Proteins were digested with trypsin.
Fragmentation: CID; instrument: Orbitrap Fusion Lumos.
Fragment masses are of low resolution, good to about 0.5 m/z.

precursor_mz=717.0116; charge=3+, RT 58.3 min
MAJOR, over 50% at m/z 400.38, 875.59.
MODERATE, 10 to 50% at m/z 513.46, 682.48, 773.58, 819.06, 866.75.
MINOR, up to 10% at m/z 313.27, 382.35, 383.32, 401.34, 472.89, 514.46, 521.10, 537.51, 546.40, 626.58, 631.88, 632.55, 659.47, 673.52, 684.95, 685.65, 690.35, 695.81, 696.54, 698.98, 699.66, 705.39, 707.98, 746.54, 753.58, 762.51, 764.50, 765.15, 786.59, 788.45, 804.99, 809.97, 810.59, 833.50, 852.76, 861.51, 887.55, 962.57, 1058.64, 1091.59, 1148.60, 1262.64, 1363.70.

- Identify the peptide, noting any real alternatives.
  [TMT6plex]-MAAENSEEGNTC[Carbamidomethyl]IIPQR
Confidence: 99%

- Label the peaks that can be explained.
  400.38 y3, 401.34 y3 iso1, 513.46 y4, 514.46 y4 iso1, 626.58 y5, 631.88 b10++, 673.52 b11-H2O++, 682.48 b11++, 753.58 b12-H2O++, 762.51 b12++, 786.59 y6, 809.97 b13-H2O++, 819.06 b13++, 866.75 b14-H2O++, 875.59 b14++, 962.57 b7, 1058.64 y9, 1091.59 b8, 1148.60 b9, 1262.64 b10, 1363.70 b11